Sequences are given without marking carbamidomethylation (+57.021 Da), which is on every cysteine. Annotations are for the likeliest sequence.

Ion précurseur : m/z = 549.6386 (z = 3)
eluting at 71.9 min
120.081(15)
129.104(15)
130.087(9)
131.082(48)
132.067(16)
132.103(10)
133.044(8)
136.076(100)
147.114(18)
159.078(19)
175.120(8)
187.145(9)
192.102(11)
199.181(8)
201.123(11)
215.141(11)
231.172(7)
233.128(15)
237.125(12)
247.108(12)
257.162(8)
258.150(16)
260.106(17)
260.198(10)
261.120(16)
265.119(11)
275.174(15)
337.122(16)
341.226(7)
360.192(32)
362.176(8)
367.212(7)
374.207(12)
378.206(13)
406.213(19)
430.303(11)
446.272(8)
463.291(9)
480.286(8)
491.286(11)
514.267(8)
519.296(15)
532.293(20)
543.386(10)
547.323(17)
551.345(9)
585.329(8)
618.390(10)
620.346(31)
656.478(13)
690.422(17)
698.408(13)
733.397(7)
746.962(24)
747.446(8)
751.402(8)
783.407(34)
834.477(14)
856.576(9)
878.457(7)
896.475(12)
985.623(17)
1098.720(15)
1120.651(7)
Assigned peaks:
y1 147.114
y2 275.174
y3 406.213
y4 519.296
y5 620.346
y6 783.407
b2 265.119
b3 378.206
b4 491.286
b6 751.402
y1-H2O 129.104
y1-NH3 130.087
y2-H2O 257.162
y2-NH3 258.150
b2-H2O 247.108
b3-H2O 360.192
b6-H2O 733.397
a2 237.125
a4 463.291
LPY internal 374.207
immonium Y 136.076
Putative IDs:
1. YTLLPYLYTLMQK: confident, 99%
PTMs: none | Elemental formula: C80H123N15O20S | Precursor error: +9.1 ppm | Share of listed intensity explained: 43% | Organism: Homo sapiens | Order not shown by the fragments: Y1-T2, P5-Y6

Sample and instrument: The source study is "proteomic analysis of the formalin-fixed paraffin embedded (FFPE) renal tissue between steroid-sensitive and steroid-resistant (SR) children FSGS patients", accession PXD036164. Material from Homo sapiens was analysed. Recorded for this sample: material: kidney biopsy, formalin-fixed paraffin-embedded; clinical group: focal segmental glomerulosclerosis (children). Proteins were proteolysed with trypsin. How were the spectra acquired? On Q Exactive HF, using HCD.